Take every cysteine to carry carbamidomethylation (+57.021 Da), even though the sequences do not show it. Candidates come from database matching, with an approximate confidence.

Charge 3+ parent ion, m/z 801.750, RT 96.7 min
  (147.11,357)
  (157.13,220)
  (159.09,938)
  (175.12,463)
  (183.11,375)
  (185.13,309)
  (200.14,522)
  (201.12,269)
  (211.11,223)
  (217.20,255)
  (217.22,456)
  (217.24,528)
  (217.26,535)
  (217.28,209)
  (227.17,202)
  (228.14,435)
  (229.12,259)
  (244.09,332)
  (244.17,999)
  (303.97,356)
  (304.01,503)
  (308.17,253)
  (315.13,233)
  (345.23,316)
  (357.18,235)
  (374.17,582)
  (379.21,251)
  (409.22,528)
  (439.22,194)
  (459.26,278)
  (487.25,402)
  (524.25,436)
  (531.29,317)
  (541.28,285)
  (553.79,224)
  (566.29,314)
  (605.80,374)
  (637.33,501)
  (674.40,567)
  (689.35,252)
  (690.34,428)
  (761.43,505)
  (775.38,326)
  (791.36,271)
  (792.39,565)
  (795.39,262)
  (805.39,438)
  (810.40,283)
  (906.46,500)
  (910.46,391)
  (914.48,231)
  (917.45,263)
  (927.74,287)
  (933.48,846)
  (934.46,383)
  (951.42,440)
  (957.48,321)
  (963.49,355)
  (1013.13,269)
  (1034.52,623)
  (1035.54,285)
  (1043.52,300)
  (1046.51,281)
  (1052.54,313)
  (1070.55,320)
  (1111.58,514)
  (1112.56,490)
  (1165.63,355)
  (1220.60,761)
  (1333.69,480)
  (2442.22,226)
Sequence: QVDLQPEFIIWTGDSPPHVPK
Posterior probability: 0.99
Modifications: none
Formula: C112H167N27O32
Monoisotopic mass: 2402.2270 Da
Bonds covered: 11 of 20
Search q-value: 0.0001
Measured neutral mass: 2402.228 Da
Peak assignments: 147.11: y1; 244.17: y2; 674.40: y6; 761.43: y7; 933.48: y9; 1034.52: y10; 1220.60: y11; 1333.69: y12; 910.46: y16²⁺; 228.14: b2; 810.40: b7; 1070.55: b9; 211.11: b2-NH3; 439.22: b4-NH3; 566.29: b5-H2O; 792.39: b7-H2O; 1052.54: b9-H2O; 1165.63: b10-H2O; 200.14: a2; 357.18: internal DLQ; 374.17: internal PEF; 487.25: internal PEFI; 159.09: immonium W

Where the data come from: Organism(s): Danio rerio. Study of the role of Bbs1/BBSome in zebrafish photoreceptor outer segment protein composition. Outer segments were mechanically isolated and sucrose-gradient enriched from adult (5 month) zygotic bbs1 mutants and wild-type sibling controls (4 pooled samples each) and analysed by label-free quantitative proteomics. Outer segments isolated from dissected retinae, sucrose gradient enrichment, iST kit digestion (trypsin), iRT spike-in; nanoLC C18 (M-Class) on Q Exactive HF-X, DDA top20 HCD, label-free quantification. Proteolysis: trypsin. Frag. method: HCD.